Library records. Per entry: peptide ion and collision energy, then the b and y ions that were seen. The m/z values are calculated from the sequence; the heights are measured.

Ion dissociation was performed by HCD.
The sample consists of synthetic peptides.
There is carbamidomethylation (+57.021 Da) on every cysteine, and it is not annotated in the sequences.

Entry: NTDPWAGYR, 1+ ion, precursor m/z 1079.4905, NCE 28
175.119[0.028] (y1)
338.182[0.005] (y2)
466.241[0.009] (y4)
685.294[0.021] (b6)
749.373[1.000] (y6)
864.400[0.012] (y7)
905.379[0.008] (b8)

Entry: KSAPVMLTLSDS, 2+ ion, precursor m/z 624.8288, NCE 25
106.050[0.166] (y1)
216.134[0.052] (b2)
221.077[0.561] (y2)
287.171[0.212] (b3)
308.109[0.523] (y3)
364.212[0.051] (b7 2+)
384.224[0.021] (b4)
414.736[0.254] (b8 2+)
421.193[0.222] (y4)
471.278[0.087] (b9 2+)
483.293[0.352] (b5)
514.794[0.151] (b10 2+)
522.241[0.464] (y5)
572.308[0.100] (b11 2+)
614.333[0.429] (b6)
635.325[0.189] (y6)
727.417[1.000] (b7)
766.365[0.114] (y7)
828.465[0.630] (b8)
941.549[0.758] (b9)
962.486[0.115] (y9)
1028.581[0.415] (b10)
1033.523[0.026] (y10)
1143.608[0.125] (b11)

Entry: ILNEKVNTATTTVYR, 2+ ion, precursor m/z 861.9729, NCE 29
175.119[0.077] (y1)
227.175[0.168] (b2)
341.218[0.249] (b3)
470.261[0.206] (b4)
598.356[0.151] (b5)
627.346[0.273] (y11 2+)
639.346[0.048] (y5)
691.867[0.089] (y12 2+)
697.424[0.303] (b6)
740.394[0.239] (y6)
748.889[0.570] (y13 2+)
805.431[0.246] (y14 2+)
811.431[0.273] (y7)
912.479[0.319] (y8)
1026.521[0.962] (y9)
1125.590[1.000] (y10)
1253.685[0.233] (y11)
1496.770[0.067] (y13)

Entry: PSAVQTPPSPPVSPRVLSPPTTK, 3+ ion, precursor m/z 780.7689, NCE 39
147.113[0.422] (y1)
185.092[0.591] (b2)
248.160[0.269] (y2)
256.129[1.000] (b3)
355.198[0.328] (b4)
446.261[0.114] (y4)
483.256[0.142] (b5)
543.314[0.469] (y5)
584.304[0.063] (b6)
689.906[0.144] (y13 2+)
738.433[0.569] (y14 2+)
781.949[0.101] (y15 2+)
830.475[0.079] (y16 2+)
879.001[0.373] (y17 2+)
1182.684[0.064] (y11)
1378.805[0.202] (y13)
1475.858[0.284] (y14)
1562.890[0.143] (y15)
1659.943[0.161] (y16)

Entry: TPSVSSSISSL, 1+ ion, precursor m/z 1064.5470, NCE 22
385.208[0.099] (b4)
472.240[0.182] (b5)
559.272[0.145] (b6)
646.304[0.350] (b7)
680.346[0.206] (y7)
759.388[1.000] (b8)
779.415[0.110] (y8)
846.420[0.550] (b9)
866.447[0.141] (y9)
933.452[0.572] (b10)

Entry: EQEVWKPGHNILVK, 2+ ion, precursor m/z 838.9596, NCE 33
147.113[0.249] (y1)
246.181[0.123] (y2)
258.108[0.237] (b2)
359.265[0.156] (y3)
387.151[0.439] (b3)
486.219[0.192] (b4)
603.289[0.154] (b10 2+)
659.831[0.069] (b11 2+)
672.299[0.067] (b5)
877.525[1.000] (y8)
1005.620[0.278] (y9)
1191.700[0.278] (y10)
1290.768[0.084] (y11)
1419.811[0.075] (y12)